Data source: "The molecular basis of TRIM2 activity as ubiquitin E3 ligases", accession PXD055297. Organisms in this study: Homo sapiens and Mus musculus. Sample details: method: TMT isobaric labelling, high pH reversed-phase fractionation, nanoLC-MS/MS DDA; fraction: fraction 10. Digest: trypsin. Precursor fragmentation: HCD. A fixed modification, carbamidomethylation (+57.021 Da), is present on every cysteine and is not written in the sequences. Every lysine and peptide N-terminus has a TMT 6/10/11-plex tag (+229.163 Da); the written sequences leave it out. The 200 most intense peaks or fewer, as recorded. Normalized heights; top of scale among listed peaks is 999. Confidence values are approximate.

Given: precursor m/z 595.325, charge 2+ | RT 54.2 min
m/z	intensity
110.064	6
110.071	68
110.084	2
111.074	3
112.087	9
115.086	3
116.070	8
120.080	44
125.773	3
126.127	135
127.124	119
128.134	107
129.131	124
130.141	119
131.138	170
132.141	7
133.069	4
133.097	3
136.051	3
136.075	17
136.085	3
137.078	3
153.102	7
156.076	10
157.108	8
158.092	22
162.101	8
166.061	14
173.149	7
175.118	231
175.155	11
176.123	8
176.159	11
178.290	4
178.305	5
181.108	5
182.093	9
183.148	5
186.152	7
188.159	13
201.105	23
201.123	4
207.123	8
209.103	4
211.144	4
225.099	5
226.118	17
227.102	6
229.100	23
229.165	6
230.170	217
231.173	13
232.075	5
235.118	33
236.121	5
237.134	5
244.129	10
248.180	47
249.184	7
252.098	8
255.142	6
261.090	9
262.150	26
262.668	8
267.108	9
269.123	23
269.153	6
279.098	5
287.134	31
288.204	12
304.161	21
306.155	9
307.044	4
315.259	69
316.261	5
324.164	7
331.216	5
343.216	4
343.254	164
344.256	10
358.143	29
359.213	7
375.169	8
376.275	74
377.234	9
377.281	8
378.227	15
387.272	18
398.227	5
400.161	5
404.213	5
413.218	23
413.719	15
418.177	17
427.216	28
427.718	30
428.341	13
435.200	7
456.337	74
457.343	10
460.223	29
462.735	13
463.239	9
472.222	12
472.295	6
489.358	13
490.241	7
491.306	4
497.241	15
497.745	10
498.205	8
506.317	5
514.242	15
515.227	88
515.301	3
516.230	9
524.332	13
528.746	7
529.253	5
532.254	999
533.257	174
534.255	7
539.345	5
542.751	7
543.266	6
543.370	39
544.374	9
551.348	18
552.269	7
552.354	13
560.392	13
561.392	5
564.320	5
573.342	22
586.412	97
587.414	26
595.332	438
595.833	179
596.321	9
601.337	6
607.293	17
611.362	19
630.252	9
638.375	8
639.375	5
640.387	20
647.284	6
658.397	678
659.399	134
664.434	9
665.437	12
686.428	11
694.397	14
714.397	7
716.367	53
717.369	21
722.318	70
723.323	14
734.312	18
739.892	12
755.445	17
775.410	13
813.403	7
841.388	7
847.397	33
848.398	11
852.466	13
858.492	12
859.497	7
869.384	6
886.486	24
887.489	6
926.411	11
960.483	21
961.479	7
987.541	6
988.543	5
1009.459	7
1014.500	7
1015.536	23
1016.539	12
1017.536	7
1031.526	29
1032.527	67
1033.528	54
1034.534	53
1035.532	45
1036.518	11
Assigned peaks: 112.087 imm. R-NH3, 126.127 reporter, 127.124 reporter, 128.134 reporter, 129.131 reporter, 130.141 reporter, 131.138 reporter, 132.141 reporter isotope, 157.108 y1-H2O, 158.092 y1-NH3, 175.118 y1, 176.123 y1 isotope, 201.105 internal-PM-CO, 201.123 internal-IS, 229.100 internal-PM, 230.170 tag ion, 231.173 tag ion isotope, 261.090 internal-ME, 287.134 y2-NH3, 304.161 y2, 315.259 a1, 316.261 a1 isotope, 343.254 b1, 344.256 b1 isotope, 358.143 internal-PME, 418.177 y3-NH3, 428.341 a2, 435.200 y3, 456.337 b2, 457.343 b2 isotope, 514.242 y4-H2O, 515.227 y4-NH3, 516.230 y4-NH3 isotope, 532.254 y4, 533.257 y4 isotope, 534.255 y4 2nd isotope, 543.370 b3, 544.374 b3 isotope, 630.252 y5-NH3, 640.387 b4-H2O, 647.284 y5, 658.397 b4, 659.399 b4 isotope, 734.312 y6, 755.445 b5, 847.397 y7, 848.398 y7 isotope, 858.492 a6, 859.497 a6 isotope, 886.486 b6, 887.489 b6 isotope, 987.541 a7, 988.543 a7 isotope, 1015.536 b7, 1016.539 b7 isotope, 1017.536 b7 2nd isotope
Call: LISDPMER 0.99
PTMs: only the fixed ones; Formula: C48[13C]4H89N12[15N]O16S; Monoisotopic mass: 1188.6375 Da; Intensity explained: 63%; Bond coverage: 7 of 7; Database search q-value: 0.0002; Measured neutral mass: 1188.635 Da; Residues the ladder does not order: none